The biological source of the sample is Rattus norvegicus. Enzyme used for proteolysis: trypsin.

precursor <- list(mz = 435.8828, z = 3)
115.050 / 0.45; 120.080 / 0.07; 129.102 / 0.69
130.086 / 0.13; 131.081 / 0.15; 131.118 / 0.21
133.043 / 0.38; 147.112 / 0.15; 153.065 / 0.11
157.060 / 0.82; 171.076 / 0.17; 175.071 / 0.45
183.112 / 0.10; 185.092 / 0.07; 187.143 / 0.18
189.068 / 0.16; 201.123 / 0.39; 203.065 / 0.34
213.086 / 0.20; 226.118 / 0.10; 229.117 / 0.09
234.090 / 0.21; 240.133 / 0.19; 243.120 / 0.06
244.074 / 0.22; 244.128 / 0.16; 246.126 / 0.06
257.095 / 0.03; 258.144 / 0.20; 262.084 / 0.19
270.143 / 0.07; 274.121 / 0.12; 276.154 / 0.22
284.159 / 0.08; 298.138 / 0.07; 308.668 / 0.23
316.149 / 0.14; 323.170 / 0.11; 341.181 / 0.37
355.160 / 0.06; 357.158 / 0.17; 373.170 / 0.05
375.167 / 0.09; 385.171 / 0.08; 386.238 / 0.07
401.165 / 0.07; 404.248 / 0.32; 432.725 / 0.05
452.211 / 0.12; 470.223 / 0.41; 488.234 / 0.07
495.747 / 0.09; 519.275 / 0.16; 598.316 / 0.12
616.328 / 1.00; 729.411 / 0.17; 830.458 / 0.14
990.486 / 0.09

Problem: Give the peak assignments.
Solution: {"147.112": "y1 +K", "276.154": "y2 +E", "404.248": "y3 +K", "519.275": "y4 +D", "616.328": "y5 +P", "308.668": "y5(2+)", "729.411": "y6 +L", "830.458": "y7 +T", "990.486": "y8 +C(+57.02)", "495.747": "y8(2+)", "203.065": "b2 +SD", "316.149": "b3 +I", "129.102": "y1-H2O", "130.086": "y1-NH3", "258.144": "y2-H2O", "386.238": "y3-H2O", "598.316": "y5-H2O", "298.138": "b3-H2O", "175.071": "a2", "341.181": "int. PDK", "355.160": "int. DKE-H2O", "357.158": "int. IC(+57.02)T-H2O", "373.170": "int. DKE", "375.167": "int. IC(+57.02)T", "470.223": "int. PDKE", "133.043": "C(cam) immonium"}

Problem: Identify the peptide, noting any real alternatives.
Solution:
  SDIC(+57.02)TLPDKEK, 99%